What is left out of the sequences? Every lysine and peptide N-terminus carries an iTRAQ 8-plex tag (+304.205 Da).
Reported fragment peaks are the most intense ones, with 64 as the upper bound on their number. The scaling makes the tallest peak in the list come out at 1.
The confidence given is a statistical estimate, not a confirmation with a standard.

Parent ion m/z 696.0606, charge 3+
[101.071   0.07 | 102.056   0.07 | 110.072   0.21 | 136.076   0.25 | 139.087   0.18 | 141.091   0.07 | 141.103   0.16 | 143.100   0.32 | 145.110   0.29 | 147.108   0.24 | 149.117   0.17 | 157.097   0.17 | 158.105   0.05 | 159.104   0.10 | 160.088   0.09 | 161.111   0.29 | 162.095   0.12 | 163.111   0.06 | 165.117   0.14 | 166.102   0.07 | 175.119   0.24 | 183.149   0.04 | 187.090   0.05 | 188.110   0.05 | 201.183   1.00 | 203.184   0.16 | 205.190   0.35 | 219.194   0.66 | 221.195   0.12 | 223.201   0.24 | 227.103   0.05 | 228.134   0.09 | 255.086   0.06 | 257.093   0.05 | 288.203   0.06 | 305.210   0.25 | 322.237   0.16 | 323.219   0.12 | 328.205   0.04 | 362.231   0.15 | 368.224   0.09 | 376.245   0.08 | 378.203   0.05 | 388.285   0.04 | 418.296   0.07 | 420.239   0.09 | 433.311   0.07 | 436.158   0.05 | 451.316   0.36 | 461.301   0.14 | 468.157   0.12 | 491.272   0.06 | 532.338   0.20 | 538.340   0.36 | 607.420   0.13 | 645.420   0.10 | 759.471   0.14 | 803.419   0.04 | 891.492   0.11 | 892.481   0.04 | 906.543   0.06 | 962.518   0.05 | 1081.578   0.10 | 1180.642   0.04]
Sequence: GVAINFVTEEDKR
Estimated probability: 90%
Close rivals: none
Mods: only the fixed ones; Chemical formula: C78[13C]14H152N24[15N]2O28; Error: -3.8 ppm; Share of listed intensity explained: 18%; Cleavages seen: 9 of 12; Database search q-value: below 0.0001; Protein match: RNA helicase (A0A3Q1GPB1); Location: 375-387; Measured neutral mass: 2085.160 Da; Order not fixed by the main ion series: T8-D11
Peak annotations:
102.056 → immonium E
175.119 → y1
305.210 → intact tag
362.231 → b1
433.311 → a2
461.301 → b2
532.338 → b3
607.420 → y2
645.420 → b4
759.471 → b5
906.543 → b6
962.518 → y5-H2O
1081.578 → y6
1180.642 → y7

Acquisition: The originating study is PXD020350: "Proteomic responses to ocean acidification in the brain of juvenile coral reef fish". organism=Acanthochromis polyacanthus. Sample conditions: material: whole brain; time: juvenile, 5 weeks old; extract: protein, tryptic peptides, SCX fractionated; mixed channels: control and elevated CO2 (short-term, long-term, inter-generational) for sensitive and tolerant parental phenotypes. Enzymatic digestion was performed using trypsin. Instrument = Q Exactive HF.